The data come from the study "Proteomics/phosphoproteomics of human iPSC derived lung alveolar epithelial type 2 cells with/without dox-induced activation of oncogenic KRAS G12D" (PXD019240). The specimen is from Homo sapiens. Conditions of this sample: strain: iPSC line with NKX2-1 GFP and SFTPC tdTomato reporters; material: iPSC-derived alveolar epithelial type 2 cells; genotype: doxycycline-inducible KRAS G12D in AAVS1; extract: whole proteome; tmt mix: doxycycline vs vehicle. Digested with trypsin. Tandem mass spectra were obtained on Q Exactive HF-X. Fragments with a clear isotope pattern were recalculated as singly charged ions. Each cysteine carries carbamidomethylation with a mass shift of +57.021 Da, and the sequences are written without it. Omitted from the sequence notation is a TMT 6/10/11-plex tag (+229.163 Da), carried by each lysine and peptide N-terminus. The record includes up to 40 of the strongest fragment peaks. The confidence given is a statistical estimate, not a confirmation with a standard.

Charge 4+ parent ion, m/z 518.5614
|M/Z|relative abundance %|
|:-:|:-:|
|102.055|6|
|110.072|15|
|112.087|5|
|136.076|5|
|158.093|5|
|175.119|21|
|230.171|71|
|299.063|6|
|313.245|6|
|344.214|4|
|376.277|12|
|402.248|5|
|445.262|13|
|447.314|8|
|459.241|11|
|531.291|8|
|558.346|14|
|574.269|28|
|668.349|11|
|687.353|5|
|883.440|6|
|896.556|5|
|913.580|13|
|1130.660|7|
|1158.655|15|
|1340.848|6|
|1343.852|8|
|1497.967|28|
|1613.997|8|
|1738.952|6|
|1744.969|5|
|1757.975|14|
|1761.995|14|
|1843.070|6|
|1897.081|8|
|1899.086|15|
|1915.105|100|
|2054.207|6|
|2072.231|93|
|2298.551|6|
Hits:
  NDDLNKPINKGR, probability 0.99
Mods: only the fixed ones
Formula: C81[13C]12H158N23[15N]3O26
Error: +0.5 ppm
Cleavages seen: 6 of 11
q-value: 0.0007
Taxon: Homo sapiens
Explained peaks: imm. R-NH3 112.09, y1-NH3 158.09, y1 175.12, whole tag 230.17, b1 344.21, b2 459.24, b3 574.27, b4 687.35, y6-NH3 896.56, y6 913.58, a6 1130.66, b6 1158.66, y9 1497.97